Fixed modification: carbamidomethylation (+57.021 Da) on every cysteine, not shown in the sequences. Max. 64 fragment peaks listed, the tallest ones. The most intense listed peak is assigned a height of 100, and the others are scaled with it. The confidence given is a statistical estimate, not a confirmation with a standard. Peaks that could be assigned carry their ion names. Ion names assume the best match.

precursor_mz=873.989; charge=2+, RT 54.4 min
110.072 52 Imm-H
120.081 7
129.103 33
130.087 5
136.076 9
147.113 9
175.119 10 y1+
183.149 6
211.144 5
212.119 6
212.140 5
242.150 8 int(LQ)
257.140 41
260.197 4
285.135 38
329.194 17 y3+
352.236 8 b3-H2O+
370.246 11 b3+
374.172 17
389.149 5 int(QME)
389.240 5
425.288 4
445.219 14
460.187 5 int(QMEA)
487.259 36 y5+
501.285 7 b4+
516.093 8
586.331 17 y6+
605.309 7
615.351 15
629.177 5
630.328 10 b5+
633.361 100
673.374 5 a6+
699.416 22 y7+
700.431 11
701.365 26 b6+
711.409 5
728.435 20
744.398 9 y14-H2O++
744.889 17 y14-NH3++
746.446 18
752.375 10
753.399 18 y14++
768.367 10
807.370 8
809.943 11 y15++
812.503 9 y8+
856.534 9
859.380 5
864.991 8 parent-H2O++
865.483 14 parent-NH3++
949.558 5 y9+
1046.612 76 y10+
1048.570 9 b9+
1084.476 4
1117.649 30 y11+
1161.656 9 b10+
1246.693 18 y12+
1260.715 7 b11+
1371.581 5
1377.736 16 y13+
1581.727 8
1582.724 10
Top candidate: KLQMEAPHIIVGTPGR, very strong
Formula: C77H131N23O21S; Calculated monoisotopic mass: 1745.9611 Da; Cleavages seen: 13 of 15; Protein: Eukaryotic initiation factor 4A-I (EIF4A1, P60842); Organism: Homo sapiens; Observed mass: 1745.963 Da; Order taken from the database: G12-T13, P14-G15

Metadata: Species sampled: Homo sapiens. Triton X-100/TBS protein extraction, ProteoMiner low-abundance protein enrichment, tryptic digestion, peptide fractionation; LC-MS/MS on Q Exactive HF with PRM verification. Conditions of this sample: material: bladder tissue; method: LC-MS/MS, Q Exactive HF. Method used for fragmentation: HCD.